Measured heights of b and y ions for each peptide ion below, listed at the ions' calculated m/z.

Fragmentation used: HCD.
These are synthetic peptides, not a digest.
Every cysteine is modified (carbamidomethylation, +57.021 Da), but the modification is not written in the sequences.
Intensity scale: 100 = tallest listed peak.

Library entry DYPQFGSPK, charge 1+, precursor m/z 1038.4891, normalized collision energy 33
147.113	7	y1
244.166	43	y2
279.098	10	b2
331.198	26	y3
376.150	7	b3
388.219	28	y4
504.209	11	b4
535.287	53	y5
651.277	8	b5
663.346	5	y6
708.299	7	b6
760.399	100	y7
795.331	9	b7
923.462	27	y8

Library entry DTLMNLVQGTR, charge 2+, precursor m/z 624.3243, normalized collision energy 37
175.119	33	y1
217.082	31	b2
276.167	5	y2
330.166	16	b3
333.188	26	y3
461.247	36	y4
560.315	64	y5
575.249	2	b5
673.399	37	y6
688.333	3	b6
787.442	100	y7
918.483	75	y8
1031.567	17	y9

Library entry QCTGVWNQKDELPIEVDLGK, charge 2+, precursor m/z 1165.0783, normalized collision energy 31
147.113	6	y1
204.134	28	y2
289.096	14	b2
317.218	45	y3
432.245	55	y4
531.314	30	y5
546.234	13	b5
660.356	25	y6
732.313	4	b6
846.356	6	b7
870.493	100	y8
892.465	11	y15²⁺
983.577	15	y9
1006.973	4	b17²⁺
1021.034	11	y18²⁺
1112.620	4	y10
1227.647	11	y11
1355.742	11	y12
1459.663	14	b12
1483.800	3	y13

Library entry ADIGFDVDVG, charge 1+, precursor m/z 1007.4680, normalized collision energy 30
187.071	23	b2
300.155	40	b3
357.177	100	b4
504.245	59	b5
619.272	96	b6
718.341	46	b7
833.368	37	b8

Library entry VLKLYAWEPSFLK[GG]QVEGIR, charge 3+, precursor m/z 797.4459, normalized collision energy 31
175.119	20	y1
213.160	10	b2
288.203	3	y2
341.255	11	b3
345.224	27	y3
454.339	31	b4
472.270	14	y7²⁺
474.267	26	y4
502.284	2	b8²⁺
528.812	13	y8²⁺
573.336	29	y5
602.346	9	y9²⁺
617.402	11	b5
645.862	4	y10²⁺
694.388	100	y11²⁺
701.394	61	y6
758.910	9	y12²⁺
845.472	2	b13²⁺
851.949	10	y13²⁺
874.519	12	b7
887.468	10	y14²⁺
943.532	41	y7
968.999	13	y15²⁺
1003.561	21	b8
1025.542	6	y16²⁺
1056.616	20	y8
1089.589	11	y17²⁺
1187.646	6	b10
1203.684	9	y9
1290.716	7	y10
1334.714	4	b11
1387.769	38	y11
1447.798	2	b12
1516.812	3	y12

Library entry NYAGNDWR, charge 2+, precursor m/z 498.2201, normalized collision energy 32
175.119	8	y1
278.114	17	b2
349.151	11	b3
361.198	75	y2
476.225	3	y3
590.268	4	y4
647.290	56	y5
718.327	100	y6
881.390	6	y7

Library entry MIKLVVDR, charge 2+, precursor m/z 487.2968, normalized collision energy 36
175.119	44	y1
245.132	7	b2
290.146	5	y2
365.235	15	y6²⁺
389.214	16	y3
421.777	2	y7²⁺
486.311	8	b4
488.283	62	y4
601.367	100	y5
729.462	82	y6
842.546	12	y7

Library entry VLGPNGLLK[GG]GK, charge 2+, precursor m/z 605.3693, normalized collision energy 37
147.113	13	y1
204.134	44	y2
213.160	32	b2
270.181	10	b3
446.272	100	y3
470.782	42	y8²⁺
499.293	14	y9²⁺
559.356	90	y4
672.440	27	y5
729.462	79	y6
843.505	66	y7
940.557	24	y8
997.579	64	y9
1110.663	4	y10